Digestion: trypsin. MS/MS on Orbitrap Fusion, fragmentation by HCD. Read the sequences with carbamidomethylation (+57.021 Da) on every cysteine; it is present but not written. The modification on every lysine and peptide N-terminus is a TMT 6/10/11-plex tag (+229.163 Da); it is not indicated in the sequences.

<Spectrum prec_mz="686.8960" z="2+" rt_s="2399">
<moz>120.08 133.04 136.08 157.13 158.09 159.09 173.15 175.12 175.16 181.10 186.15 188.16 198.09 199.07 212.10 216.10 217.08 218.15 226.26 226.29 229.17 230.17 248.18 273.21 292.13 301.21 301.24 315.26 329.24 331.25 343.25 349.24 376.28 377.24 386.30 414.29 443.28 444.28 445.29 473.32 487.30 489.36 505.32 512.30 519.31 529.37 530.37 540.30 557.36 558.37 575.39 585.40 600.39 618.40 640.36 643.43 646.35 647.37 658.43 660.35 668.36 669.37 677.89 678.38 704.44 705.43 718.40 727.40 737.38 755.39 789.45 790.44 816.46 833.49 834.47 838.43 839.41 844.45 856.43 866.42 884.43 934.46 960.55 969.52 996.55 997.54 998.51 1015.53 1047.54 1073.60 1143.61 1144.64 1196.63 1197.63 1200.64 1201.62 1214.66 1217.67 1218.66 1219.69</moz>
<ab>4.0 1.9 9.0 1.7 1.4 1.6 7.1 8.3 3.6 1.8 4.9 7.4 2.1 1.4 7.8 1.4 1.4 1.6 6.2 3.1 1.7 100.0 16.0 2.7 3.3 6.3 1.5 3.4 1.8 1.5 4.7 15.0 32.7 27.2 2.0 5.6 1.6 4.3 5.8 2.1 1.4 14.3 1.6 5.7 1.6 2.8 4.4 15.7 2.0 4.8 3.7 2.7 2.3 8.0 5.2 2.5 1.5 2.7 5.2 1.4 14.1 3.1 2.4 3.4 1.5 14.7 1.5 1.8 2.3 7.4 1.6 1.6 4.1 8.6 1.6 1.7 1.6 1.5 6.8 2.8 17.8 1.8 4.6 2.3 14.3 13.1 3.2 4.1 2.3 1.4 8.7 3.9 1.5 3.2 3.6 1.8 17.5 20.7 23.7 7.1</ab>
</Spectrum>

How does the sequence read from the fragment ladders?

Precursor (2+) at m/z 686.8960: neutral mass 1371.777 Da.

y ions: C-terminus first, starting mass water plus a proton (19.018):
y1 376.28: +357.26 = K(+229.16)
y2 489.36: +113.08 = L/I
y3 618.40: +129.04 = E
y4 705.43: +87.03 = S
y5 833.49: +128.06 = Q
y6 996.55: +163.06 = Y
Gap between the last y ion and the whole peptide (MH+): 376.23 = F with the terminal +229.16

b ladder from the N-terminus, baseline proton = 1.007:
b1 377.24: +376.23 = F with the terminal +229.16
b2 540.30: +163.06 = Y
b3 668.36: +128.06 = Q
b4 755.39: +87.03 = S
b5 884.43: +129.04 = E
MH+ less water exceeds the last b ion by 470.34, corresponding to possibly K(+229.16) + L/I (order not shown)

FYQSEIK matches; calculated mass 1371.780 Da. Telling L from I takes more than these masses.

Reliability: secure, 99%
Assigned peaks: imm F at 120.08, imm Y at 136.08, intact tag at 230.17, a1 at 349.24, y1 at 376.28, b1 at 377.24, y2 at 489.36, a2 at 512.30, b2 at 540.30, y3-H2O at 600.39, y3 at 618.40, a3 at 640.36, b3 at 668.36, parent-H2O++ at 677.89, parent-NH3++ at 678.38, y4 at 705.43, a4 at 727.40, b4-H2O at 737.38, b4 at 755.39, y5-NH3 at 816.46, y5 at 833.49, a5 at 856.43, b5-H2O at 866.42, b5 at 884.43, y6 at 996.55